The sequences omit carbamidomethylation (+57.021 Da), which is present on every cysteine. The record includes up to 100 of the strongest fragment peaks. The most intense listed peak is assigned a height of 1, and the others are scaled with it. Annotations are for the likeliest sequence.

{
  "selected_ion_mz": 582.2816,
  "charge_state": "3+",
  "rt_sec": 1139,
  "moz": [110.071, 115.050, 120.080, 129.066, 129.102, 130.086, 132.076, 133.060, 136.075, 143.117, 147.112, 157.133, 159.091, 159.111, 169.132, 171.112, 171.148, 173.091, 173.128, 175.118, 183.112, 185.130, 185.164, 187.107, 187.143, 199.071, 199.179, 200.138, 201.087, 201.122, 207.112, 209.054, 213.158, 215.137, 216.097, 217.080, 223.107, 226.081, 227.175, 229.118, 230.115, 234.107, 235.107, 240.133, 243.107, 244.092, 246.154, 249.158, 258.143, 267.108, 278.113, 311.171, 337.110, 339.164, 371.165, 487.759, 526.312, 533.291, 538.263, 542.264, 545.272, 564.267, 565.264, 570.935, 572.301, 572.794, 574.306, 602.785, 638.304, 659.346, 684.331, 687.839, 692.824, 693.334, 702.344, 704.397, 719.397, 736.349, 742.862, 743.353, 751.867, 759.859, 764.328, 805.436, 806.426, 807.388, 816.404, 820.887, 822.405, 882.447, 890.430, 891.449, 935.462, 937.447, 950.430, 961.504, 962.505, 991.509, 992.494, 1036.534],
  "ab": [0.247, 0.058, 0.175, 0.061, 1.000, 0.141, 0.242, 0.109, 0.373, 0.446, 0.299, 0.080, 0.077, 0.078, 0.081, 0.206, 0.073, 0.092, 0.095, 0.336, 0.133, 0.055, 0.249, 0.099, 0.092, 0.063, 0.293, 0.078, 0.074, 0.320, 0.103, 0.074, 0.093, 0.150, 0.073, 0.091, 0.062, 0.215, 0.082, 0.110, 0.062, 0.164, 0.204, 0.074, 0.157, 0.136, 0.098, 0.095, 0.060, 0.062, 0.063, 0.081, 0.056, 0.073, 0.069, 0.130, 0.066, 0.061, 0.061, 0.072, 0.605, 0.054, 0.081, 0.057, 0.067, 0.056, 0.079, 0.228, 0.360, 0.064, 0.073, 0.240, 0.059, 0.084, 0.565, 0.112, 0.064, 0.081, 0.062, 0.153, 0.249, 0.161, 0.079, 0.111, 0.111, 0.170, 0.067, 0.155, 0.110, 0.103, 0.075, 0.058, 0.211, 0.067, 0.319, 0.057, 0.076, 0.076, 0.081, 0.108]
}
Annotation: 175.118 [y1 +R] | 526.312 [y4 +HLT] | 487.759 [y7^2+ +RYE] | 545.272 [y8^2+ +D] | 602.785 [y9^2+ +N[+0.9840]] | 638.304 [y10^2+ +A] | 687.839 [y11^2+ +V] | 751.867 [y12^2+ +Q] | 243.107 [b2 +NQ] | 371.165 [b3 +Q] | 742.862 [y12-H2O^2+] | 743.353 [y12-NH3^2+] | 807.388 [y13-NH3^2+] | 226.081 [b2-NH3] | 110.071 [immonium H] | 136.075 [immonium Y]
Best candidate: NQQVAN[+0.9840]DRYEHLTR, 0.99
Mods: deamidation on N6
Elemental formula: C72H113N25O26
Precursor mass error: -3.4 ppm
Cleavages seen: 8 of 13
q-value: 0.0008
Residues whose order the peaks leave open: N1-Q2, R8-E10, H11-T13

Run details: Protein digestion was performed with trypsin. MS/MS on Orbitrap Exploris 480, fragmentation by HCD.